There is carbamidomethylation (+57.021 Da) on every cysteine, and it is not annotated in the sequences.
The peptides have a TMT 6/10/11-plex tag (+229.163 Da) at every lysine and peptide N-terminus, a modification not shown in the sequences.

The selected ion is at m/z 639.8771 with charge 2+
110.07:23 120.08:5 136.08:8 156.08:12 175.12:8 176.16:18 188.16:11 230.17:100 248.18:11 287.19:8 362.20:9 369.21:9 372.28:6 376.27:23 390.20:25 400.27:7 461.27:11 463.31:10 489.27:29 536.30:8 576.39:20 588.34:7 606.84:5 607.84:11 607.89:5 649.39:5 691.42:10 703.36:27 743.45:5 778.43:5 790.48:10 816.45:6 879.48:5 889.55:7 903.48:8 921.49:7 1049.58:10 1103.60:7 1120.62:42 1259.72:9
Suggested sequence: GLTELCK (high)
PTMs: only the fixed ones | Chemical formula: C50[13C]8H101N11[15N]2O16S | Precursor error: -1.8 ppm | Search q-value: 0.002 | Protein match: Nucleoside diphosphate kinase homolog 5 (NEMVEDRAFT_v1g244029, A7SAT1) | Residues: 177-183 | Precursor neutral mass: 1277.740 Da | Order not shown by the fragments: none
Peak assignments: 230.17 = tag ion | 376.27 = y1+ | 536.30 = y2+ | 903.48 = b6+ | 287.19 = b1+ | 400.27 = b2+ | 372.28 = a2+ | 649.39 = y3+ | 743.45 = b5+ | 778.43 = y4+ | 879.48 = y5+

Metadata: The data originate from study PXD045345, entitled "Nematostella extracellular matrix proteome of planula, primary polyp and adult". Sample species: Nematostella vectensis. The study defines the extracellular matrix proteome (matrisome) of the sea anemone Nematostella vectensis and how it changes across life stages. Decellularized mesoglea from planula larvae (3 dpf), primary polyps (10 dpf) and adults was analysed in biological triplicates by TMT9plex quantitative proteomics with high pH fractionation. Mesoglea decellularized with N-lauryl-sarcosinate and water washes; proteins solubilized in 1 M DTT at 90 °C, TCA precipitated, SP3 trypsin digestion, TMT10plex labelling pooled as TMT9plex, offline high pH RP fractionation, LC-MS/MS on Q Exactive. Sample conditions: material: decellularized mesoglea (extracellular matrix). Digestion: trypsin. Spectrometer: Q Exactive.